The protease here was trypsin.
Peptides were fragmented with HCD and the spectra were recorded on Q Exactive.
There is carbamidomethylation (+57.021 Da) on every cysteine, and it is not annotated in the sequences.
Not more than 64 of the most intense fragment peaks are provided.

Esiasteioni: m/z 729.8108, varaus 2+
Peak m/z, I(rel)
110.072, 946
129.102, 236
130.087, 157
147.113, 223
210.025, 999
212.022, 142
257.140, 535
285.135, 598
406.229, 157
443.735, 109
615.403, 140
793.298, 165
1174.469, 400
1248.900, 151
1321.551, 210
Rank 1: HFNCAFM(+15.99)ETSAK
Assignment confidence: tentative
Lower-ranked matches: HFNCSFMETSAK, doubtful
Different peptides fit this precursor.
Observed mass: 1457.607 Da
Identified fragments for the first candidate: 110.07: H immonium | 129.10: y1-H2O | 130.09: y1-NH3 | 147.11: y1 | 257.14: a2 | 285.14: b2 | 406.23: y4 | 1321.55: y11